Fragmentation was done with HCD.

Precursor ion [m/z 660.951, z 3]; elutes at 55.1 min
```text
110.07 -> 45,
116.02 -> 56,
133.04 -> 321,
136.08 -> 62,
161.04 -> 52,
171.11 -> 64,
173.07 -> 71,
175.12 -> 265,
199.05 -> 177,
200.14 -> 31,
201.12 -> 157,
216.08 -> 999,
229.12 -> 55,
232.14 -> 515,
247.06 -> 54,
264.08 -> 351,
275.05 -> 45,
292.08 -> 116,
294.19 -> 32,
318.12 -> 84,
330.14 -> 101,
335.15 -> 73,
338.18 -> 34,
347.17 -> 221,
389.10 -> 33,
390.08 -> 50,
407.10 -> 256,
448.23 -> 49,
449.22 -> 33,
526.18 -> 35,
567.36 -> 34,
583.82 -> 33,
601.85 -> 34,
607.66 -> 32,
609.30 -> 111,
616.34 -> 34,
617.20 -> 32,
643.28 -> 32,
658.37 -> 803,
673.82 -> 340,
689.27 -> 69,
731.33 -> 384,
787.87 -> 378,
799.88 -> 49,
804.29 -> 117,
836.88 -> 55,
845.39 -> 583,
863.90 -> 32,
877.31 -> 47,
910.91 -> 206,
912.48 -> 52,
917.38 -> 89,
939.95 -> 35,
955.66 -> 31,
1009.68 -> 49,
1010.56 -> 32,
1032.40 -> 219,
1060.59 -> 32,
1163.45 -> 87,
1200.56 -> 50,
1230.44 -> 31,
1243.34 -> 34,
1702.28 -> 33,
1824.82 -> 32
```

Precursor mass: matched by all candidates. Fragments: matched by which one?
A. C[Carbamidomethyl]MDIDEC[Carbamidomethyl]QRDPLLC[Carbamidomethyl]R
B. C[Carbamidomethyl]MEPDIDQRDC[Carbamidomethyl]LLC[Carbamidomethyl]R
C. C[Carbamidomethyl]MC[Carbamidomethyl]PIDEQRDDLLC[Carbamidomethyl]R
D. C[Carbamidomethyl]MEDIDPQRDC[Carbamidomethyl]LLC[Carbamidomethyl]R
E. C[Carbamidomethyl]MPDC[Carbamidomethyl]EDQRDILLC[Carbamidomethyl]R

Choose A, C[Carbamidomethyl]MDIDEC[Carbamidomethyl]QRDPLLC[Carbamidomethyl]R. Matched fragment ions of the b and y series: 12 for A, 6 for B, 6 for C, 7 for D and 6 for E.

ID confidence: 0.99
Matched peaks: {"658.37": "y5", "845.39": "y13^2", "731.33": "y11^2", "787.87": "y12^2", "264.08": "a2", "673.82": "y10^2", "133.04": "a1", "175.12": "y1", "407.10": "b3", "910.91": "y14^2", "201.12": "int(DI-CO)", "292.08": "b2", "609.30": "y9^2", "318.12": "y2-NH3", "335.15": "y2", "836.88": "y13-NH3^2", "229.12": "int(DI)", "1200.56": "y9-NH3", "448.23": "y3", "389.10": "b3-H2O", "617.20": "b5-H2O"}